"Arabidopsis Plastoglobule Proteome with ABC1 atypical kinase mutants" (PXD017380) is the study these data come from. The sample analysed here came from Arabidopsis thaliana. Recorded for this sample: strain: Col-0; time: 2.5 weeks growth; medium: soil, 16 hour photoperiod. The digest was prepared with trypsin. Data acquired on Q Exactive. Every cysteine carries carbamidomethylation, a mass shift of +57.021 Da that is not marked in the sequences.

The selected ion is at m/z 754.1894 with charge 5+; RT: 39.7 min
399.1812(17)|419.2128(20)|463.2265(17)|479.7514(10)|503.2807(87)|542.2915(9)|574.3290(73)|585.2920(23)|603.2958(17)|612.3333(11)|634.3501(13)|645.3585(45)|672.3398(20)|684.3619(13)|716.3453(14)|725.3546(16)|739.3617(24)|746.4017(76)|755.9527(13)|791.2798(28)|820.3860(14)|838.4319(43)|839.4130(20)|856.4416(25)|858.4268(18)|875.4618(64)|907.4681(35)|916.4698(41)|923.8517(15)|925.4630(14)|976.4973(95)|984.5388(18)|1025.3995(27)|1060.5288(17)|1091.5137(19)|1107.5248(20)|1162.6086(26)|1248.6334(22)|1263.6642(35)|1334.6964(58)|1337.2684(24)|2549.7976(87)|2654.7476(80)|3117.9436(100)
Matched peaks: y10 at 976.4973, y5 at 503.2807, y8 at 746.4017, y6 at 574.3290, y9 at 875.4618, y14 at 1334.6964, y7 at 645.3585, y19^2+ at 916.4698, y19-H2O^2+ at 907.4681, y13 at 1263.6642, y12 at 1162.6086, b9-H2O at 856.4416, b6-H2O at 585.2920, y9-NH3 at 858.4268, b6 at 603.2958, b7-H2O at 684.3619, y10-H2O^2+ at 479.7514
Likeliest peptide: TVTETAVATSVTETSVATSVPETAVATSVTETAAPATSK [fairly high, 90%]
Precursor error: +5.6 ppm | Intensity explained: 51% | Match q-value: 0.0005 | Order not fixed by the main ion series: T1-A6, V7-V20, P21-V25, S28-V29, P35-K39